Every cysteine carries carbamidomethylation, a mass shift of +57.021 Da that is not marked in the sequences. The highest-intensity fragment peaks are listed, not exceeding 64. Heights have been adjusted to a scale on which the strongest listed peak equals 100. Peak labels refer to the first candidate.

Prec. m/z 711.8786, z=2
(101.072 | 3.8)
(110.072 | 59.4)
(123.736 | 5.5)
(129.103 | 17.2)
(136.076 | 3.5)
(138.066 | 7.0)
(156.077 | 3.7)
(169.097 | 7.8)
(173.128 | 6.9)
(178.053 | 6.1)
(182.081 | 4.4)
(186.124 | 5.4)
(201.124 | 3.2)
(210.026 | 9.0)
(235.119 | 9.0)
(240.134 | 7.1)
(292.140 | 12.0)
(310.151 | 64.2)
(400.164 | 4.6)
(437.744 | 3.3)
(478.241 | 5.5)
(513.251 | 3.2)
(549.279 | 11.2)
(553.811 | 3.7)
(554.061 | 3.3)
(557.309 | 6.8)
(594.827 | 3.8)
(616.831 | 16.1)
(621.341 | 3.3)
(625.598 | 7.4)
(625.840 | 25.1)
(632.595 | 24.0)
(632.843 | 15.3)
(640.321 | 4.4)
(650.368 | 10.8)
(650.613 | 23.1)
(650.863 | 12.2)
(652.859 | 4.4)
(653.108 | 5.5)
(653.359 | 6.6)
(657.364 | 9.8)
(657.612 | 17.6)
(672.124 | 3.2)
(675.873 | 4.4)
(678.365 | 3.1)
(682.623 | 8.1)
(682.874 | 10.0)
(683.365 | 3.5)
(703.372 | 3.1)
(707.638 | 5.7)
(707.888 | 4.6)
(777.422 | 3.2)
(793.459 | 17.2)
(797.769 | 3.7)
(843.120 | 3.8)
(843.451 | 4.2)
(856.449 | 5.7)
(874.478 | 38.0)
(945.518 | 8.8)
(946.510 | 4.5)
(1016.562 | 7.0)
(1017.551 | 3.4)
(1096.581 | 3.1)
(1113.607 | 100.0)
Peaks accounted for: 110.072 imm(H), 136.076 imm(Y), 169.097 int. PA, 182.081 y1, 235.119 int. HP, 240.134 int. PAA, 292.140 b3-H2O, 310.151 b3, 437.744 y8^2+, 478.241 b5, 549.279 b6, 557.309 y11^2+, 616.831 y12-H2O^2+, 621.341 b13^2+, 625.840 y12^2+, 703.372 precursor-NH3^2+, 777.422 y7, 874.478 y8, 945.518 y9, 1016.562 y10, 1096.581 y11-NH3, 1113.607 y11
Rank 1: TAHPAAPGPVSRVY, 99%
Modified residues: none | Formula: C64H99N19O18 | Theoretical neutral mass: 1421.7415 Da | Precursor error: +0.8 ppm | Matched intensity: 56% | Bond coverage: 7 of 13 | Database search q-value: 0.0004 | From protein: SUN domain-containing protein 1 (SUN1, O94901) | Organism: Homo sapiens | Order not fixed by the main ion series: T1-A2, G8-V13

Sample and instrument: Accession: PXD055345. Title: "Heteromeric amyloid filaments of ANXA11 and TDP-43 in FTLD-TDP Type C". The biological source of the sample is Homo sapiens. Experimental condition: material: prefrontal cortex, sarkosyl-insoluble filament extract; clinical group: FTLD-TDP type C; extract: sarkosyl-insoluble, chymotrypsin digest; fraction: 3. Enzyme used for proteolysis: chymotrypsin. Mass spectrometer Q Exactive Plus, fragmentation HCD.